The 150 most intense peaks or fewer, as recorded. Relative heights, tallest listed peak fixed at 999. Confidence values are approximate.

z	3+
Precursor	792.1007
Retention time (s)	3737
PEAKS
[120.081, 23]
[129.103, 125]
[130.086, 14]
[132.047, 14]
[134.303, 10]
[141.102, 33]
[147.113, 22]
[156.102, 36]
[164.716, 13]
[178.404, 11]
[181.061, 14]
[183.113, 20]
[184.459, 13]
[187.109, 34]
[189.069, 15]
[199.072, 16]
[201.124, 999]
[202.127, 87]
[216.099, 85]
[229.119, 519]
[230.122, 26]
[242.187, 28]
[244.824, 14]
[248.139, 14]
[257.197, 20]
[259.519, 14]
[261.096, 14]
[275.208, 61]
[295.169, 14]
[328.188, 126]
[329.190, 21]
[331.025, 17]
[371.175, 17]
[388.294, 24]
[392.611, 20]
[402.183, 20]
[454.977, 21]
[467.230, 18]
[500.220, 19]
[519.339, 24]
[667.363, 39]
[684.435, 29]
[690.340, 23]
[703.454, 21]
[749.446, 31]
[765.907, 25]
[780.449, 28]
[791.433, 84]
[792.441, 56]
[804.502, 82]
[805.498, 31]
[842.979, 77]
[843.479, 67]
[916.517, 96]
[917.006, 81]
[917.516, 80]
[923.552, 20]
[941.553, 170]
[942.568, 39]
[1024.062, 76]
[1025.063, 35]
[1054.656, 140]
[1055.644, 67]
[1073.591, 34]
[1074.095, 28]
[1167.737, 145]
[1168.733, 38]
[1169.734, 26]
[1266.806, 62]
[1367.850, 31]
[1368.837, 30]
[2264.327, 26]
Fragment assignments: 147.113: y1 +K | 275.208: y2 +K | 388.294: y3 +L | 519.339: y4 +M | 703.454: y6 +AL | 804.502: y7 +T | 941.553: y8 +H | 1054.656: y9 +L | 1167.737: y10 +I | 1266.806: y11 +V | 1367.850: y12 +T | 684.435: y12^2 | 842.979: y15^2 +GME | 916.517: y16^2 +F | 1024.062: y18^2 +SQ | 1073.591: y19^2 +V | 229.119: b2 +DI | 328.188: b3 +V | 690.340: b6 +SQF | 129.103: y1-18 | 130.086: y1-17 | 257.197: y2-18 | 923.552: y8-18 | 201.124: a2 | 187.109: internal-VS | 189.069: internal-GM | 216.099: internal-SQ | 242.187: internal-LK | 120.081: immonium F | 202.127: a2 isotope | 230.122: b2 isotope | 329.190: b3 isotope | 843.479: y15^2 isotope | 1074.095: y19^2 isotope | 1168.733: y10 isotope | 1169.734: y10 2nd isotope
Best hit: DIVSQFGMETVILHTALMLKK
Certainty: 0.99
Modifications: none | Calculated mass: 2373.2800 Da | Mass error: +0.1 ppm | Share of listed intensity explained: 77% | Cleavages seen: 15 of 20 | Neutral mass: 2373.280 Da

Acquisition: Taxonomy: Homo sapiens. The proteins had been digested by trypsin. Precursor fragmentation: HCD.